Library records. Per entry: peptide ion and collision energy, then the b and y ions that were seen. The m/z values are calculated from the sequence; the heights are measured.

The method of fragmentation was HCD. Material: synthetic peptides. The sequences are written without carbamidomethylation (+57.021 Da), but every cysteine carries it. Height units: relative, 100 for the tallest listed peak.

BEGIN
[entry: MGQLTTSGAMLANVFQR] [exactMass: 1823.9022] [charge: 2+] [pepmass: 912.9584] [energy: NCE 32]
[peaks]
175.1190  15 [y1]
189.0692  7 [b2]
303.1775  6 [y2]
317.1278  80 [b3]
430.2119  10 [b4]
450.2459  20 [y3]
531.2595  5 [b5]
549.3143  8 [y4]
663.3573  21 [y5]
734.3944  35 [y6]
847.4785  35 [y7]
978.5189  44 [y8]
1049.5560  25 [y9]
1106.5775  93 [y10]
1193.6095  92 [y11]
1294.6572  100 [y12]
1395.7050  100 [y13]
1508.7889  30 [y14]
END

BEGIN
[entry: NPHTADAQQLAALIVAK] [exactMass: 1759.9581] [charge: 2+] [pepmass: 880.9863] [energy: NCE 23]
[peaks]
317.2183  1 [y3]
349.1619  1 [b3]
609.7968  1 [b12(2+)]
666.3387  2 [b13(2+)]
722.8808  2 [b14(2+)]
775.4385  100 [y15(2+)]
823.9648  4 [y16(2+)]
1125.6990  1 [y11]
1240.7260  1 [y12]
1311.7631  3 [y13]
1412.8108  2 [y14]
END

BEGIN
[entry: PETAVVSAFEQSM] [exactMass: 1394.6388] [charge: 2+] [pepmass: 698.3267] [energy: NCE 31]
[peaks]
150.0583  80 [y1]
227.1026  27 [b2]
237.0903  83 [y2]
328.1503  34 [b3]
365.1489  33 [y3]
399.1874  62 [b4]
494.1915  4 [y4]
498.2558  100 [b5]
597.3243  60 [b6]
641.2599  10 [y5]
684.3563  16 [b7]
755.3934  20 [b8]
799.3291  6 [y7]
898.3975  6 [y8]
902.4618  15 [b9]
END

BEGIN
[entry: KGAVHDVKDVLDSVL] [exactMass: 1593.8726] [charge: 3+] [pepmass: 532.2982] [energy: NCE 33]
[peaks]
132.1019  100 [y1]
186.1237  1 [b2]
231.1703  14 [y2]
247.1477  4 [b5(2+)]
257.1608  3 [b3]
304.6612  4 [b6(2+)]
354.1954  2 [b7(2+)]
356.2292  14 [b4]
418.2429  3 [b8(2+)]
475.7563  13 [b9(2+)]
493.2881  11 [b5]
494.2897  4 [y9(2+)]
525.2905  22 [b10(2+)]
581.8326  25 [b11(2+)]
608.3151  15 [b6]
639.3461  20 [b12(2+)]
682.8621  46 [b13(2+)]
707.3835  15 [b7]
732.3963  10 [b14(2+)]
835.4785  3 [b8]
950.5054  4 [b9]
1049.5739  4 [b10]
1162.6578  1 [b11]
END

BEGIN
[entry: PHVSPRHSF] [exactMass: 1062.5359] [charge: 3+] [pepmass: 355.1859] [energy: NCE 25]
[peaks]
166.0863  26 [y1]
235.1190  48 [b2]
253.1183  18 [y2]
322.1692  7 [y5(2+)]
334.1874  8 [b3]
365.6852  10 [y6(2+)]
406.2197  44 [b7(2+)]
415.2194  30 [y7(2+)]
449.7357  19 [b8(2+)]
483.7488  100 [y8(2+)]
643.3311  27 [y5]
730.3631  54 [y6]
829.4315  19 [y7]
END